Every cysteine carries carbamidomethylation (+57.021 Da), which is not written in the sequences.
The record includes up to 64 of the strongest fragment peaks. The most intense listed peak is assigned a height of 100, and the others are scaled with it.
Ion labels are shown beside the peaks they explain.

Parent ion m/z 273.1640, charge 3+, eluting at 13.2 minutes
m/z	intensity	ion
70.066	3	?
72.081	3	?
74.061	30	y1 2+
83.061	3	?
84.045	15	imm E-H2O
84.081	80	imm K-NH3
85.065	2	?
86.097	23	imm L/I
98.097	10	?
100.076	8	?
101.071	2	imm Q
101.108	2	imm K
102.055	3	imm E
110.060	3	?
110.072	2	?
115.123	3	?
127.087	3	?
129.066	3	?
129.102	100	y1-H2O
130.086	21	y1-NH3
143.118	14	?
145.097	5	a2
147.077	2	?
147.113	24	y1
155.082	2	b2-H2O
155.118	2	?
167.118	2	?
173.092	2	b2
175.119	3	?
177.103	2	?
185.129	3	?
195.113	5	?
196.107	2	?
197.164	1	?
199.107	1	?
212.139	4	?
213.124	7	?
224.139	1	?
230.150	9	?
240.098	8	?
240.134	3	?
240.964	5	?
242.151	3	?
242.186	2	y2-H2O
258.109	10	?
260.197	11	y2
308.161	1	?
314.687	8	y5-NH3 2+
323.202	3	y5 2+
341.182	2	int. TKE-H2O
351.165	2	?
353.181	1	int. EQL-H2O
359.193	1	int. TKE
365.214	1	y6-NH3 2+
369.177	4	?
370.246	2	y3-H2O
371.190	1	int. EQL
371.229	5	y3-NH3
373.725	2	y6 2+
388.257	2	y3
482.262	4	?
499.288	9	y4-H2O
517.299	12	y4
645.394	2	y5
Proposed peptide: ATKEQLK
Reliability: very high
Mods: none
Theoretical neutral mass: 816.4705 Da
Share of listed intensity explained: 73%
Cleavages seen: 6 of 6
Protein: Albumin (ALB, P02768)
Residues: 563-569
Residues the ladder does not order: none

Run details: Sample origin: Homo sapiens. Experimental condition: material: prostate tissue; clinical group: benign prostatic hyperplasia. Proteins were digested with trypsin. Instrument = Q Exactive; fragmentation = HCD.